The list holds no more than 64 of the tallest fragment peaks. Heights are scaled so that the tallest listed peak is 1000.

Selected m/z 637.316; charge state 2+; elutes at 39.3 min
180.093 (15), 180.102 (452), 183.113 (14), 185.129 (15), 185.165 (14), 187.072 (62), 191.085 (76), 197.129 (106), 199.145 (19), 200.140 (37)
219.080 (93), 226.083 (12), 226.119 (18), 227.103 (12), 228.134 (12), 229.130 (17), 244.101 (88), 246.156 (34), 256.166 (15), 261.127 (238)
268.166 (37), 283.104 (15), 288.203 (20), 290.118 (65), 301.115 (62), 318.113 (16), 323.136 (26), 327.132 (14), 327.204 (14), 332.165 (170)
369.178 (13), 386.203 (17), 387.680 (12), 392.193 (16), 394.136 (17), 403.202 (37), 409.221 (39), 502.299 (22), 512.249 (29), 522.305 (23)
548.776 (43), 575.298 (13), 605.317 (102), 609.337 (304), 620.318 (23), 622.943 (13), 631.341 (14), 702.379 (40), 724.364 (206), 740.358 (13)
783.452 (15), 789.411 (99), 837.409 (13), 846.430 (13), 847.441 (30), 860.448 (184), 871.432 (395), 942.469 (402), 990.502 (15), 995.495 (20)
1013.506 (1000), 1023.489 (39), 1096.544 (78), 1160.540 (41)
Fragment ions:
1013.51 y9
942.47 y8
871.43 y7
609.34 y5
261.13 b2
724.36 y6
332.17 b3
197.13 b2-CH4SO
605.32 prec-CH4SO(2+)
219.08 int. M(ox)A
1096.54 y10-CH4SO
191.09 int. M(ox)A-CO
290.12 int. M(ox)AA
1160.54 y10
409.22 y3
403.20 b4
268.17 b3-CH4SO
246.16 y2
522.31 y4
995.50 y9-H2O
229.13 y2-NH3
392.19 y3-NH3
Top hit: IM(ox)AAFDSLYAR [confident, 99%]
PTMs: oxidation on M2 | Molecular formula: C57H88N14O17S | Calculated mass: 1272.6173 Da | Protein: Endonuclease MutS2 (mutS2, Q8KFJ2) | Measured neutral mass: 1272.617 Da | Order not fixed by the main ion series: A10-R11

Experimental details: organism=Chlorobaculum tepidum TLS. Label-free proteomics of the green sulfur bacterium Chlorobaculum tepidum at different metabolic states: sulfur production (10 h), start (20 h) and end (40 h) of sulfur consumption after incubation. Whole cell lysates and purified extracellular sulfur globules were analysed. Sample details: material: extracellular sulfur globules; time: 40 hours post incubation. Cleavage enzyme: trypsin. MS2 fragmentation method: HCD.